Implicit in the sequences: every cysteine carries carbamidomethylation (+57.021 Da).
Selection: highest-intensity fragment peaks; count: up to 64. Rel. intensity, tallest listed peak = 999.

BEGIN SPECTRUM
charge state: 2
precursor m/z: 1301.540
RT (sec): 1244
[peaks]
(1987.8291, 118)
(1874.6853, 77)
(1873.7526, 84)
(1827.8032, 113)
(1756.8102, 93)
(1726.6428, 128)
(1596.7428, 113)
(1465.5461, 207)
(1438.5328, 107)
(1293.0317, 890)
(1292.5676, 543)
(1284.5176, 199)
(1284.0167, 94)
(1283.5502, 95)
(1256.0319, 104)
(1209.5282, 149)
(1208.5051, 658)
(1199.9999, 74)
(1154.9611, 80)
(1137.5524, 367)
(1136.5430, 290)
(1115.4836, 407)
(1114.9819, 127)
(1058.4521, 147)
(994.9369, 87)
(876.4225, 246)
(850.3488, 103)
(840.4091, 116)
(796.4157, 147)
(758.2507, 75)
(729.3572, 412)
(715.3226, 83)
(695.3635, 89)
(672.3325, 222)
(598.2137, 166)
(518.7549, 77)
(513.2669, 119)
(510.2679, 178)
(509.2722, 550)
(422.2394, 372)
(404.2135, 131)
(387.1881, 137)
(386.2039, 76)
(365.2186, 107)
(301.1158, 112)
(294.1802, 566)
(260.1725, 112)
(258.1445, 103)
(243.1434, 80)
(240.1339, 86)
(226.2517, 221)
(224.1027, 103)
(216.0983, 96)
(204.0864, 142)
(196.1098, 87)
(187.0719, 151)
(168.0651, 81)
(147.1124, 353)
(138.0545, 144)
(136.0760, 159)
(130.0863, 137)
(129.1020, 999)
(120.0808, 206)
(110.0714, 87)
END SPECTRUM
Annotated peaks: no ion series assigned
Assignment: unidentified

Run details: The sample was digested using trypsin. Note that the instrument was Orbitrap Exploris 480.